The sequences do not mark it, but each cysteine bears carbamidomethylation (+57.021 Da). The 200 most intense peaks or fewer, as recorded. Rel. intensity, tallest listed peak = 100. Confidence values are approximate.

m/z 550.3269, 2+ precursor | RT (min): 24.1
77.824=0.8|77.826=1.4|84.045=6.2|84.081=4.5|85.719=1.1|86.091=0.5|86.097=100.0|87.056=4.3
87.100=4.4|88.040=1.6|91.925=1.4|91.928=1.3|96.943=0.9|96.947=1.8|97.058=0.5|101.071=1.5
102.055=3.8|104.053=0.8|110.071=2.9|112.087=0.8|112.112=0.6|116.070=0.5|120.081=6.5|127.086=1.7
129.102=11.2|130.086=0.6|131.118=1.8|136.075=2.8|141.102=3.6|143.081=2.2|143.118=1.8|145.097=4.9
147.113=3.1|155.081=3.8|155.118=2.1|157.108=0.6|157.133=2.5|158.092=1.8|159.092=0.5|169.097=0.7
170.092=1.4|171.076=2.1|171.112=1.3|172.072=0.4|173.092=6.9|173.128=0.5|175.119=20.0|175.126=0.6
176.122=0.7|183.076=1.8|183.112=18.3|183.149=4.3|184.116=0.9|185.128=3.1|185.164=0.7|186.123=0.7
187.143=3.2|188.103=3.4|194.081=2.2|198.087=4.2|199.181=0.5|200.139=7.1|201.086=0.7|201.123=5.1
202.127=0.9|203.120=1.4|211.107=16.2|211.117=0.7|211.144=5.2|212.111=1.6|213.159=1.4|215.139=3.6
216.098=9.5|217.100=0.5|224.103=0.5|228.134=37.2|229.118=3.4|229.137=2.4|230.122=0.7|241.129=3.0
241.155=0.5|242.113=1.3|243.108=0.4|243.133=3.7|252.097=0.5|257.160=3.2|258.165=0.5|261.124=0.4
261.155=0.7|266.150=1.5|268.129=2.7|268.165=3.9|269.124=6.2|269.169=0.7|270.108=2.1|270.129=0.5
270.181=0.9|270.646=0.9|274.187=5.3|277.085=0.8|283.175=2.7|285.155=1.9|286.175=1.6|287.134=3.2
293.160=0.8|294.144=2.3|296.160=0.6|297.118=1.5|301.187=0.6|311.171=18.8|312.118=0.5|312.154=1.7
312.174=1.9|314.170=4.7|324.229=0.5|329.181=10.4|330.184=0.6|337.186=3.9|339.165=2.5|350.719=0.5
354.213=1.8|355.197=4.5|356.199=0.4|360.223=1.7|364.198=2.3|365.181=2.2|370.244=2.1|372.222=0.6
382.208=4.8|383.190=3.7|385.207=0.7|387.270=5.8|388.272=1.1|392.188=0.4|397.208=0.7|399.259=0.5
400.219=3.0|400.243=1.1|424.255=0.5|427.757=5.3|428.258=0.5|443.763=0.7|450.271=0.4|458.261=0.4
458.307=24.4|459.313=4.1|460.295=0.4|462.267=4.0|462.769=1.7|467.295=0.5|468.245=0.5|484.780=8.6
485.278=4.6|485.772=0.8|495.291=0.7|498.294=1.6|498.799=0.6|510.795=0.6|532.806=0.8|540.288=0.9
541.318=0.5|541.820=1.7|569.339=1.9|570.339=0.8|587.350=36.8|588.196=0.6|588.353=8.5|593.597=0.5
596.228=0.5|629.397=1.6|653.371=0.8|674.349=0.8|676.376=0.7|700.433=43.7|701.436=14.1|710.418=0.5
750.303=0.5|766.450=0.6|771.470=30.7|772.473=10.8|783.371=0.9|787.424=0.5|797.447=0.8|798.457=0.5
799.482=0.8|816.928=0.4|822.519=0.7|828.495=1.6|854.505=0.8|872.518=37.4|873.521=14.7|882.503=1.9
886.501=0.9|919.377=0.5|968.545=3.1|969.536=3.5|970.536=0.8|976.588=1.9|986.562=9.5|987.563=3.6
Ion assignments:
mz,ion
175.119,y1+ +R
274.187,y2+ +V
387.270,y3+ +L
458.307,y4+ +A
587.350,y5+ +E
700.433,y6+ +L
350.719,y6++
771.470,y7+ +A
872.518,y8+ +T
986.562,y9+ +N
228.134,b2+ +LN
329.181,b3+ +T
400.219,b4+ +A
157.108,y1-H2O+
158.092,y1-NH3+
257.160,y2-NH3+
370.244,y3-NH3+
569.339,y5-H2O+
854.505,y8-H2O+
427.757,y8-H2O++
968.545,y9-H2O+
969.536,y9-NH3+
484.780,y9-H2O++
211.107,b2-NH3+
311.171,b3-H2O+
312.154,b3-NH3+
382.208,b4-H2O+
383.190,b4-NH3+
495.291,b5-H2O+
200.139,a2+
301.187,a3+
372.222,a4+
541.318,prec-H2O++
145.097,int(TA-CO)
155.081,int(TA-H2O)
157.133,int(AL-CO)
173.092,int(TA)
183.076,int(EA-H2O)
185.128,int(AL)
185.164,int(LV-CO)
188.103,int(NT-CO)
198.087,int(NT-H2O)
201.086,int(EA)
213.159,int(LV)
215.139,int(LE-CO)
216.098,int(NT)
243.133,int(LE)
268.165,int(TAL-H2O)
269.124,int(NTA-H2O)
286.175,int(TAL)
287.134,int(NTA)
296.160,int(ALE-H2O)
314.170,int(ALE)
385.207,int(ALEA)
84.045,immonium E-H2O
86.097,immonium L/I
87.056,immonium N
102.055,immonium E
112.087,immonium R-NH3
87.100,immonium L/I isotope
176.122,y1+ isotope
212.111,b2-NH3+ isotope
217.100,int(NT) isotope
229.137,b2+ isotope
258.165,y2-NH3+ isotope
269.169,int(TAL-H2O) isotope
270.129,int(NTA-H2O) isotope
312.174,b3-H2O+ isotope
330.184,b3+ isotope
388.272,y3+ isotope
428.258,y8-H2O++ isotope
459.313,y4+ isotope
485.278,y9-H2O++ isotope
570.339,y5-H2O+ isotope
588.353,y5+ isotope
701.436,y6+ isotope
772.473,y7+ isotope
873.521,y8+ isotope
970.536,y9-NH3+ isotope
987.563,y9+ isotope
Assignment: LNTALEALVR
Confidence: 99%
Modified residues: none
Molecular formula: C48H86N14O15
Theoretical neutral mass: 1098.6397 Da
Protein's organism: Acetivibrio thermocellus

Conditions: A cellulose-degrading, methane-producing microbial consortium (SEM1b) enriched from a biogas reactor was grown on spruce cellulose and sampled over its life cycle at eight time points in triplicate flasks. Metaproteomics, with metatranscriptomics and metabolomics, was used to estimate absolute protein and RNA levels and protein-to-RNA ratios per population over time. Recorded for this sample: organism: SEM1b microbial consortium (Ruminiclostridium thermocellum, Coprothermobacter proteolyticus, Methanothermobacter thermautotrophicus and others); material: cells from culture; medium: spruce cellulose medium; time: 18 h. Proteins were digested with trypsin. Instrument: Q Exactive, HCD.